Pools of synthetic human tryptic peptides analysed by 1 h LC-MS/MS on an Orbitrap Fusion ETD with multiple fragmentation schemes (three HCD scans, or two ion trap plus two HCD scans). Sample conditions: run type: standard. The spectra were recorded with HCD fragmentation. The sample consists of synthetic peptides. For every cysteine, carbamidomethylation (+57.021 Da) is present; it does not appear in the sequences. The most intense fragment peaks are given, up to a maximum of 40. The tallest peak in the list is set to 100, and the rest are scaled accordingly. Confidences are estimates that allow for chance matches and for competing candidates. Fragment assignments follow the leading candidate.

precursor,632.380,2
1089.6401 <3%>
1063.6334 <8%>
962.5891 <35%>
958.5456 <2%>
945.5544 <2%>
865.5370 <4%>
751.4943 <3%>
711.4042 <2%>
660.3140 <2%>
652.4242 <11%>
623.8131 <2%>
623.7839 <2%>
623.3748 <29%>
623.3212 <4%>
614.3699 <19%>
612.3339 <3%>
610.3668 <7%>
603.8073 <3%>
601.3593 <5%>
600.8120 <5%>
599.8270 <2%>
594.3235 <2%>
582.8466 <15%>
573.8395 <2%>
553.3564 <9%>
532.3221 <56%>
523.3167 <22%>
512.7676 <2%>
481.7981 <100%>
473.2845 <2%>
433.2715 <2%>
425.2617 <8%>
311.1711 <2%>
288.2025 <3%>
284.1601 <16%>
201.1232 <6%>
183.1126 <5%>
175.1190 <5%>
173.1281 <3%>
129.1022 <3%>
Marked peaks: 175.1190 [y1+ +R] | 288.2025 [y2+ +I] | 425.2617 [y3+ +H] | 553.3564 [y4+ +K] | 652.4242 [y5+ +V] | 751.4943 [y6+ +V] | 865.5370 [y7+ +N] | 433.2715 [y7++] | 962.5891 [y8+ +P] | 481.7981 [y8++] | 1063.6334 [y9+ +T] | 532.3221 [y9++] | 582.8466 [y10++ +T] | 201.1232 [b2+ +VT] | 612.3339 [b6+] | 711.4042 [b7+ +V] | 1089.6401 [b10+ +KHI] | 945.5544 [y8-NH3+] | 473.2845 [y8-NH3++] | 523.3167 [y9-H2O++] | 573.8395 [y10-H2O++] | 183.1126 [b2-H2O+] | 284.1601 [b3-H2O+] | 594.3235 [b6-H2O+] | 958.5456 [b9-H2O+] | 173.1281 [a2+] | 623.3748 [precursor-H2O++] | 311.1711 [internal-PNV]
Assignment: VTTPNVVKHIR
Match confidence: 0.99
Not ruled out: n/a
Theoretical neutral mass: 1262.7459 Da
Measured neutral mass: 1262.745 Da
Stretches of unproven order: none